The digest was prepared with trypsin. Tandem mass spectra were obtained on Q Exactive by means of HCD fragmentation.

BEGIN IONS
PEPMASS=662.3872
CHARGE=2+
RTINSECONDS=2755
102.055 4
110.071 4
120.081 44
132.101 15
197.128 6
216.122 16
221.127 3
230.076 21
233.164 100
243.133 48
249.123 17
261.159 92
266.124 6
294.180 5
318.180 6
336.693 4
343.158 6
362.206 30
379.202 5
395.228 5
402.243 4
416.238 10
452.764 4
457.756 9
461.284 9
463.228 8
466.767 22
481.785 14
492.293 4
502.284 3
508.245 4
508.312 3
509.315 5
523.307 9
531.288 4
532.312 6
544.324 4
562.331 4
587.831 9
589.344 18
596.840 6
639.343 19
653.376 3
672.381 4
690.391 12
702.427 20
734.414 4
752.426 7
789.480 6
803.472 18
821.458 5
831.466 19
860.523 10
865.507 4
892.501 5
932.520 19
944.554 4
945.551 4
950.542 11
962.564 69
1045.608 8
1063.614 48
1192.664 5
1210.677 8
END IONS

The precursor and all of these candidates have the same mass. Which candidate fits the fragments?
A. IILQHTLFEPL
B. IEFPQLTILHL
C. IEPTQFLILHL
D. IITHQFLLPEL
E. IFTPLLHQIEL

Option E. Looking at matched b and y ions, we get 4 for A, 5 for B, 5 for C, 6 for D and 15 for E.

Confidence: 0.99
Peak labels: 102.055 (imm E), 110.071 (imm H), 120.081 (imm F), 132.101 (y1+), 221.127 (internal FT-CO), 233.164 (a2+), 243.133 (y2-H2O+), 249.123 (internal FT), 261.159 (b2+), 266.124 (internal HQ), 362.206 (b3+), 461.284 (internal PLLH), 466.767 (b8-H2O++), 481.785 (y8++), 492.293 (internal LLHQ), 502.284 (y4+), 508.245 (internal HQIE), 523.307 (b9-H2O++), 532.312 (b9++), 587.831 (b10-H2O++), 589.344 (internal PLLHQ), 596.840 (b10++), 639.343 (y5+), 653.376 (prec-H2O++), 702.427 (internal PLLHQI), 734.414 (y6-H2O+), 752.426 (y6+), 865.507 (y7+), 932.520 (b8-H2O+), 944.554 (y8-H2O+), 945.551 (y8-H2O+ M+1), 950.542 (b8+), 962.564 (y8+), 1045.608 (b9-H2O+), 1063.614 (b9+), 1192.664 (b10+), 1210.677 (y10+)